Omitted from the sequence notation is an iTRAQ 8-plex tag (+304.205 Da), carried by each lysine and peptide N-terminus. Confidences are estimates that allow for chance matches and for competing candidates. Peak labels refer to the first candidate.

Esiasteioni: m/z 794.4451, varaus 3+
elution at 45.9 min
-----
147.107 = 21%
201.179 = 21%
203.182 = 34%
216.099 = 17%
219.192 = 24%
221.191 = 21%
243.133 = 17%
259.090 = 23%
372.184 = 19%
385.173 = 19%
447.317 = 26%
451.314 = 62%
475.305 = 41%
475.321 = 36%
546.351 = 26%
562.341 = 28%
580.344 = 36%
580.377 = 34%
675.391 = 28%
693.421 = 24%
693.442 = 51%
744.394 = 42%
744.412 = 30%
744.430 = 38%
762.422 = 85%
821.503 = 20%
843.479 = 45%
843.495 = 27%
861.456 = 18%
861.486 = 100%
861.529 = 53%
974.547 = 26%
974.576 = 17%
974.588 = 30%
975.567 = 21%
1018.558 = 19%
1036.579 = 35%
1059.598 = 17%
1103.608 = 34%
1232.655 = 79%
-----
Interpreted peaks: 451.31 y1 +K | 580.34 y2 +E | 693.44 y3 +L | 821.50 y4 +Q | 1036.58 y6 +NT | 475.32 b2 +GL | 546.35 b3 +A | 675.39 b4 +E | 762.42 b5 +S | 861.49 b6 +V | 974.59 b7 +I | 1103.61 b8 +E | 1232.66 b9 +E | 562.34 y2-18 | 1018.56 y6-18 | 744.41 b5-18 | 843.50 b6-18 | 447.32 a2 | 243.13 internal IE | 259.09 internal EE
Shortlist:
#1 GLAESVIEEINTQLEK, secure, 99%
Modified residues: only the fixed ones; Formula: C90[13C]14H177N25[15N]2O35; Precursor error: -7.4 ppm; Bonds covered: 13 of 15; Organism: Thermococcus eurythermalis

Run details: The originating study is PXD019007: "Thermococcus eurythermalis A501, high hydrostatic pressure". The sample derives from Thermococcus eurythermalis. Digestion protease: trypsin. MS instrument: TripleTOF 5600.